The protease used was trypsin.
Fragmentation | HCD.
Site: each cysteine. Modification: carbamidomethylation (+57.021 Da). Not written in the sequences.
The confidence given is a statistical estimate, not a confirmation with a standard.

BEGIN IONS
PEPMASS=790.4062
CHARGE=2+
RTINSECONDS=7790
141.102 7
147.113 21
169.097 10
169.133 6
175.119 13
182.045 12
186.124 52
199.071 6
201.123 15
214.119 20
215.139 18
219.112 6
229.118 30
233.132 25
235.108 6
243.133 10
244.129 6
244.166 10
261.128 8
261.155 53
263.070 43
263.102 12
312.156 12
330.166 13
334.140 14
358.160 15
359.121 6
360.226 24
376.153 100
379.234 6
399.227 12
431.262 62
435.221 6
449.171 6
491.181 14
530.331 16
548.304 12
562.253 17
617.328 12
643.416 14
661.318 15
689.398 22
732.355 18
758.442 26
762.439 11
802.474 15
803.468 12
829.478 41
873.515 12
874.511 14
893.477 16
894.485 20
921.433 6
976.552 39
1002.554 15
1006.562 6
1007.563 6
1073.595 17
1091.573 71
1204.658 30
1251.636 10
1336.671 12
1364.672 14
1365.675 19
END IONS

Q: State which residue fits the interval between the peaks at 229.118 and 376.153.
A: Taking the difference yields 147.035, in agreement with methionine (M) with oxidation, residue mass 147.035.

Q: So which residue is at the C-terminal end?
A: K (lysine).

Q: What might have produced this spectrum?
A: IDM[Oxidation]IDFADLVAVNK
How sure: confident, 99%

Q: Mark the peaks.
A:
m/z 147.113: y1
m/z 186.124: internal VN-CO
m/z 201.123: a2
m/z 214.119: internal VN
m/z 219.112: internal FA
m/z 229.118: b2
m/z 233.132: internal M[Oxidation]I-CO
m/z 235.108: internal DF-CO
m/z 244.129: y2-NH3
m/z 261.128: internal M[Oxidation]I
m/z 261.155: y2
m/z 263.070: internal DM[Oxidation]
m/z 263.102: internal DF
m/z 312.156: b3-CH4SO
m/z 334.140: internal DFA
m/z 360.226: y3
m/z 376.153: b3
m/z 399.227: internal ADLV
m/z 431.262: y4
m/z 491.181: internal DM[Oxidation]ID
m/z 530.331: y5
m/z 643.416: y6
m/z 758.442: y7
m/z 829.478: y8
m/z 976.552: y9
m/z 1091.573: y10
m/z 1204.658: y11

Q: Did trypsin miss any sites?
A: Zero missed sites.

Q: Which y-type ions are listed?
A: y1, y2, y3, y4, y5, y6, y7, y8, y9, y10 and y11.